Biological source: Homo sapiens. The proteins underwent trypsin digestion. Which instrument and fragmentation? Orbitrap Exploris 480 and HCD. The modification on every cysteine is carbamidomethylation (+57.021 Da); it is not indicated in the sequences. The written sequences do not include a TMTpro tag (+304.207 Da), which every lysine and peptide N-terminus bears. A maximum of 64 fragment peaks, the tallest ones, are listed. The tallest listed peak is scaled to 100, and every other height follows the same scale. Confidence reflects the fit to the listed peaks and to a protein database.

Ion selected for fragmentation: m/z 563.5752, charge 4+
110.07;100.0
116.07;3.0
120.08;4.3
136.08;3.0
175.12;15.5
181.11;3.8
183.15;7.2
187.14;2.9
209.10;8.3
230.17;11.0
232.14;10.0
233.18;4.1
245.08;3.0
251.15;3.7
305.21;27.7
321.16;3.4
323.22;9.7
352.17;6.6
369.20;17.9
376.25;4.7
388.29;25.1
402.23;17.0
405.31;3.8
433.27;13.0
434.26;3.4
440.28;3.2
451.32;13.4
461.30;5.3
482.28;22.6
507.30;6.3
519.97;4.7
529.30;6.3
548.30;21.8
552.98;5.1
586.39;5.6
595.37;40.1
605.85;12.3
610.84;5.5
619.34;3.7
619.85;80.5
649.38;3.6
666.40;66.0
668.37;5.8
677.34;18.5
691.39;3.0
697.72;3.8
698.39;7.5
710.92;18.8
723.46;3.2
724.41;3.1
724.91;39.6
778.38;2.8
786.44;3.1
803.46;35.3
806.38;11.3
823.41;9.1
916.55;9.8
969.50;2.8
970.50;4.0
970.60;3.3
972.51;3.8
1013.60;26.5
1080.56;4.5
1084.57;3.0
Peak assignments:
175.12 y1
232.14 y2
369.20 y3
482.28 y4
595.37 y5
666.40 y6
803.46 y7
402.23 y7(2+)
916.55 y8
1013.60 y9
507.30 y9(2+)
723.46 y10(2+)
433.27 b1
548.30 b2
677.34 b3
806.38 b4
619.85 b5(2+)
668.37 b6(2+)
724.91 b7(2+)
529.30 b8(3+)
552.98 b9(3+)
352.17 y3-17
649.38 y6-17
786.44 y7-17
610.84 b5-18(2+)
181.11 internal HA-28
209.10 internal HA
245.08 internal DE
251.15 internal LH
691.39 internal EEK
110.07 imm(H)
305.21 cleaved tag
Best candidate: QDEEKPLHALLHGR (prob. 99%)
Modifications: only the fixed ones | Theoretical neutral mass: 2250.2730 Da | Mass error: -0.6 ppm | Explained intensity: 76% | Bond coverage: 13 of 13 | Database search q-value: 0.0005 | Protein match: Insulin-like growth factor-binding protein 5 (IGFBP5, P24593) | Position in protein: 84-97 | Protein's organism: Homo sapiens | Residues whose order the peaks leave open: none